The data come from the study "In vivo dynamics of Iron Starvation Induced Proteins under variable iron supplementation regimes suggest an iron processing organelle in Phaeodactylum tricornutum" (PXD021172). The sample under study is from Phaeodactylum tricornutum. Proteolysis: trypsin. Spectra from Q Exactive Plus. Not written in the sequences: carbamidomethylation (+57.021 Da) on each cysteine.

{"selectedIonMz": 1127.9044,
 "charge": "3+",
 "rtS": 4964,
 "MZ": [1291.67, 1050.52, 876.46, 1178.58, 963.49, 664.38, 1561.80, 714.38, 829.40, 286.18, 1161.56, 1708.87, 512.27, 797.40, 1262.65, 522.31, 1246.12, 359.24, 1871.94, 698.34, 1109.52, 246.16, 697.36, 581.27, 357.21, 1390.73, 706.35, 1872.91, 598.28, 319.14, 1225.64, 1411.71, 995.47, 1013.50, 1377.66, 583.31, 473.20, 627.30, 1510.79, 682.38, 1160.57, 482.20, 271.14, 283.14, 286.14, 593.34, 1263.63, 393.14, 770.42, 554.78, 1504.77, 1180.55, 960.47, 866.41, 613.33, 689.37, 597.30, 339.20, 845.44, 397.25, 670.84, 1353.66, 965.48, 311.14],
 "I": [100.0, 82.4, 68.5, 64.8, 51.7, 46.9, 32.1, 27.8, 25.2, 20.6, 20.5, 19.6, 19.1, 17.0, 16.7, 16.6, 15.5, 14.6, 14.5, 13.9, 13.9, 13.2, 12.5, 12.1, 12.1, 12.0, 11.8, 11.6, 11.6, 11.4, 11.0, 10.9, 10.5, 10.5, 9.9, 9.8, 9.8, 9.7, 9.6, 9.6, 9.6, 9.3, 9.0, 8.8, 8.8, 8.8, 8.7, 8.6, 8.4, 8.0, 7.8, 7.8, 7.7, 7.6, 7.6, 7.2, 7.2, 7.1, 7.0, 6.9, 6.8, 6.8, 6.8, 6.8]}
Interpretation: TALASGNVDPSLVDAVYFGNVIQSSPDAAYLAR, near certain, 99%
Chemical formula: C150H233N39O50
Calculated monoisotopic mass: 3380.6888 Da
Mass error: +0.7 ppm
Explained intensity: 77%
Bonds covered: 22 of 32
Taxon: Phaeodactylum tricornutum
Order taken from the database: T1-L3, S5-V8, P10-S11, L12-V13, D14-A15, P26-D27, A32-R33
Matched peaks:
246.16,y2
271.14,GNV internal
283.14,YF-CO internal
286.14,VDA internal
286.18,b3
311.14,YF internal
319.14,FGN internal
339.20,b4-H2O
357.21,b4
359.24,y3
397.25,PSLV internal
482.20,YFGN internal
512.27,PSLVD internal
522.31,y4
583.31,PSLVDA internal
593.34,y5
597.30,b7-H2O
598.28,b7-NH3
664.38,y6
697.36,b8-NH3
714.38,b8
829.40,b9
876.46,y8
963.49,y9
995.47,b11-H2O
1013.50,b11
1050.52,y10
1160.57,y11-H2O
1161.56,y11-NH3
1178.58,y11
1225.64,b13
1291.67,y12
1390.73,y13
1411.71,b15
1504.77,y14
1510.79,b16
1561.80,y15
1708.87,y16
1871.94,y17